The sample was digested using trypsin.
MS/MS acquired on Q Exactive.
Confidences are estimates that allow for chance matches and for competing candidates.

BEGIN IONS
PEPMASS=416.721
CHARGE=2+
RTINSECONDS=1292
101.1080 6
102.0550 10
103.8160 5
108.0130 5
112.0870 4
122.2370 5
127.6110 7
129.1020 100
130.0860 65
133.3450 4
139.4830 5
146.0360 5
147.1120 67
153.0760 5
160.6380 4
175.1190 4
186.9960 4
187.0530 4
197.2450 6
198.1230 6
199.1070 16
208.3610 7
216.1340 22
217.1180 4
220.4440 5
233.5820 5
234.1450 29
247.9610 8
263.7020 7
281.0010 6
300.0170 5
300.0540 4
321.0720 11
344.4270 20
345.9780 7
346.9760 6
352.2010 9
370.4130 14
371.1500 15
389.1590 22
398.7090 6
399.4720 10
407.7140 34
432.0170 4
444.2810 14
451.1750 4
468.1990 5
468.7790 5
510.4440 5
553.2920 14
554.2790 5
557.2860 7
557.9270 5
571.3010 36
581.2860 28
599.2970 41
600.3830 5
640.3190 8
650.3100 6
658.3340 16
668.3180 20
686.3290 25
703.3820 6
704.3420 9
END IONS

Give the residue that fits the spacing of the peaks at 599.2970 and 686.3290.
With a residue mass of 87.0320, serine (S) matches the gap of 87.0320.

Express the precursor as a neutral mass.
831.427 Da, which is the difference m/z − 1.00728 multiplied by 2.

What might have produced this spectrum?
ECRPLSK
How sure: very high, 99%

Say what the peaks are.
147.1120 is y1 | 234.1450 is y2 | 444.2810 is y4 | 600.3830 is y5 | 352.2010 is y6++ | 389.1590 is b3 | 599.2970 is b5 | 686.3290 is b6 | 129.1020 is y1-H2O | 130.0860 is y1-NH3 | 216.1340 is y2-H2O | 217.1180 is y2-NH3 | 371.1500 is b3-H2O | 468.1990 is b4-H2O | 581.2860 is b5-H2O | 668.3180 is b6-H2O | 102.0550 is a1 | 571.3010 is a5 | 658.3340 is a6 | 407.7140 is parent-H2O++ | 101.1080 is imm. K | 112.0870 is imm. R-NH3

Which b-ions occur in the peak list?
b3, b5 and b6.

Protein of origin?
Small ribosomal subunit protein uS17 (rpsQ, P0AG65, Escherichia coli), residues 63 to 69.